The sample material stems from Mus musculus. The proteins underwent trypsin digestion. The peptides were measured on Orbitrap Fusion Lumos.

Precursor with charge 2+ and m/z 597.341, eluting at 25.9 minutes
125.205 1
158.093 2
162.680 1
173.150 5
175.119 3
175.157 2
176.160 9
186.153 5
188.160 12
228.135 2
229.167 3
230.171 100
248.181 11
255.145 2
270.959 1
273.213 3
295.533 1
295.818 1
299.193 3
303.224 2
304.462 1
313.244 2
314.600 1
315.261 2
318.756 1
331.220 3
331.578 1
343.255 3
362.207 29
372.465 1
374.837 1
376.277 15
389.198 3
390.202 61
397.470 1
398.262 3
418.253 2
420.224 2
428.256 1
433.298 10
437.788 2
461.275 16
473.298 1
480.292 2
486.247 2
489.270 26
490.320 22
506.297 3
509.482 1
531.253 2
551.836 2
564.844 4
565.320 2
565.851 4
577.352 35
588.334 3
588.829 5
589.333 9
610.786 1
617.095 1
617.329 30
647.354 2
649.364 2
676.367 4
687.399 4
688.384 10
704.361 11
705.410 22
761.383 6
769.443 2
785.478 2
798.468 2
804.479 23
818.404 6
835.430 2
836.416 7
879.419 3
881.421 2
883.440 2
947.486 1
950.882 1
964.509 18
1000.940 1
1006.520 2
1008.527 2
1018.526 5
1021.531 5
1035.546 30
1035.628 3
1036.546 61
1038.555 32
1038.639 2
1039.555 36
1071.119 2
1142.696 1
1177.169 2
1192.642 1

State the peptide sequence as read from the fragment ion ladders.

The precursor at m/z 597.341 with charge 2+ has a neutral mass of 1192.667 Da.

Beginning at water plus a proton (19.018), read the y ions from the C-terminus:
y1 376.277: +357.259 = K(+229.16)
y2 433.298: +57.021 = G
y3 490.320: +57.022 = G
y4 577.352: +87.032 = S
y5 705.410: +128.058 = Q
y6 804.479: +99.069 = V
How far from the last y ion to MH+? 389.20 = C(+57.02) with the terminal +229.16

Start at 1.007 (a proton) and follow the b series from the N-terminus:
b1 390.202: +389.195 = C(+57.02) with the terminal +229.16
b2 489.270: +99.068 = V
b3 617.329: +128.059 = Q
b4 704.361: +87.032 = S
b5 761.383: +57.022 = G
b6 818.404: +57.021 = G
Beyond the last b ion, up to the whole peptide (MH+, less water): 357.26 = K(+229.16)

The matching peptide is (+229.16)-C(+57.02)VQSGGK(+229.16); 1192.664 Da is its calculated mass.

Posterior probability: 0.99
Explained peaks: intact tag at 230.171, b1 at 390.202, y4 at 577.352, b3 at 617.329, a1 at 362.207, b2 at 489.270, y6 at 804.479, y3 at 490.320, y5 at 705.410, a2 at 461.275, y1 at 376.277, b4 at 704.361, y2 at 433.298, y5-NH3 at 688.384, a3 at 589.333, b5 at 761.383, b6 at 818.404, precursor-NH3^2 at 588.829, a4 at 676.367, y5-H2O at 687.399, precursor-H2O^2 at 588.334, int. VQ at 228.135, y3-NH3 at 473.298